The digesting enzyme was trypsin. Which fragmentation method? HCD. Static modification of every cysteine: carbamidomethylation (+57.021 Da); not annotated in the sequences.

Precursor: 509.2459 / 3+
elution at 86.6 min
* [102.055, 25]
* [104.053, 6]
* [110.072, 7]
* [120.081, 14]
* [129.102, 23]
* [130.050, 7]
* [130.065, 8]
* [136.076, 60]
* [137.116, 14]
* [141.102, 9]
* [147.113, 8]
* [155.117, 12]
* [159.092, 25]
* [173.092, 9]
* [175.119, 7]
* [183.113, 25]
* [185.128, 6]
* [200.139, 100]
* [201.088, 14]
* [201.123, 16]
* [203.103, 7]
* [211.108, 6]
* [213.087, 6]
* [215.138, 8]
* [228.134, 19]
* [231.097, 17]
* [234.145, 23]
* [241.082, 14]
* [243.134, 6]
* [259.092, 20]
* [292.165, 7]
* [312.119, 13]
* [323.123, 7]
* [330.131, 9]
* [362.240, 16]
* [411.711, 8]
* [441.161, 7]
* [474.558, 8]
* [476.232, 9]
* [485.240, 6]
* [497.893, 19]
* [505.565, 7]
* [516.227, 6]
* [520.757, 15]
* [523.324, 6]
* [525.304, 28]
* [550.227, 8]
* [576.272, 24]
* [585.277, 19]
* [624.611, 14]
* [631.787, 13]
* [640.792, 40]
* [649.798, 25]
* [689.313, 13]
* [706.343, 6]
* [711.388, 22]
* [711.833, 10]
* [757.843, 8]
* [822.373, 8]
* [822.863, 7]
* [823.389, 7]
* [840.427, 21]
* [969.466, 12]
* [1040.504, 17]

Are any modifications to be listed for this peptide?
Yes, deamidation on Q3.

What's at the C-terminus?
K, lysine.

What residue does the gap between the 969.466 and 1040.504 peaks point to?
The gap comes to 71.038. The residue that fits is alanine (A), residue mass 71.037.

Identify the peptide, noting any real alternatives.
{"NLQ[Deamidated]EAEEWYKSK": "secure"}

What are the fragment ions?
147.113 y1 | 234.145 y2 | 362.240 y3 | 525.304 y4 | 711.388 y5 | 840.427 y6 | 969.466 y7 | 485.240 y7++ | 1040.504 y8 | 520.757 y8++ | 585.277 y9++ | 649.798 y10++ | 706.343 y11++ | 228.134 b2 | 129.102 y1-H2O | 411.711 y6-H2O++ | 476.232 y7-H2O++ | 576.272 y9-H2O++ | 640.792 y10-H2O++ | 211.108 b2-NH3 | 200.139 a2 | 173.092 EA-CO internal | 201.088 EA internal | 215.138 LQ[Deamidated]-CO internal | 231.097 Q[Deamidated]E-CO internal | 241.082 Q[Deamidated]E-H2O internal | 243.134 LQ[Deamidated] internal | 259.092 Q[Deamidated]E internal | 292.165 YK internal | 312.119 Q[Deamidated]EA-H2O internal | 330.131 Q[Deamidated]EA internal | 102.055 imm(E) | 136.076 imm(Y) | 159.092 imm(W)